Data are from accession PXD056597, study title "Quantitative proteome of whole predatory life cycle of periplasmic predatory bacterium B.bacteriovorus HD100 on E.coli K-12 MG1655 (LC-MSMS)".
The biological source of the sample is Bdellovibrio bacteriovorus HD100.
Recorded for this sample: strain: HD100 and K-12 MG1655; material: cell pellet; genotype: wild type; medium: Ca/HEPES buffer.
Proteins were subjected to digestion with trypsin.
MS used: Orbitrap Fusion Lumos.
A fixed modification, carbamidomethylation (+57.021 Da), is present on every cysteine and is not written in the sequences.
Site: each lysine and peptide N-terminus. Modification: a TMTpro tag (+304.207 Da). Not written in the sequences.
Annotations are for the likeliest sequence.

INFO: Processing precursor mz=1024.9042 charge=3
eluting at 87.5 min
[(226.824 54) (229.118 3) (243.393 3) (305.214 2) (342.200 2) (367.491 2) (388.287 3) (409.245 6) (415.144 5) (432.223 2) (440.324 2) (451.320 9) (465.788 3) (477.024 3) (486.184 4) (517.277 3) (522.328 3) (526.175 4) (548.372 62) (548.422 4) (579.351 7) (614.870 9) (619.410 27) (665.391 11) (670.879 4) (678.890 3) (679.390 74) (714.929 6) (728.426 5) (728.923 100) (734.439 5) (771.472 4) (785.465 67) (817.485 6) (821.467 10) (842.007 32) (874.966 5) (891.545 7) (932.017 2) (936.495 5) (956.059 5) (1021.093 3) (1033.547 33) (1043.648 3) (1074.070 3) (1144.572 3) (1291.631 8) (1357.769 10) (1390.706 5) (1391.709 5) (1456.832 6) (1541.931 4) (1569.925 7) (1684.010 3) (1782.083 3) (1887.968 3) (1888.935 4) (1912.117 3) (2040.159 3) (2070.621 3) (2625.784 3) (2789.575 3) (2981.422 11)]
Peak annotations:
229.118,internal-DL
305.214,tag ion
342.200,internal-DLL
409.245,b4++
415.144,internal-PDSD
451.320,y1
465.788,b5++
486.184,internal-PDSDA
517.277,y7++
522.328,b6++
548.372,y2
579.351,b7++
614.870,b8++
619.410,y3
670.879,b9-NH3++
679.390,b9++
728.923,b10++
734.439,y4
785.465,b11++
817.485,b4
821.467,y5
842.007,b12++
891.545,b13++
936.495,y6
956.059,b14++
1033.547,y7
1043.648,b6
1144.572,y8-H2O
1291.631,y9
1357.769,b9
1390.706,y10
1391.709,y10 isotope
1456.832,b10
1541.931,a11
1569.925,b11
1782.083,b13
2040.159,b15
Sequences that fit:
1) RLQDLLNAEVILVEEPDSDAPK, probability 0.99
PTMs: only the fixed ones | Molecular formula: C123[13C]14H228N30[15N]4O44 | Calculated mass: 3071.7000 Da | Matched intensity: 79% | Bonds covered: 18 of 21 | Source protein: Phosphoglycerate kinase (pgk, P62410) | Position in protein: 84-105 | Observed mass: 3071.691 Da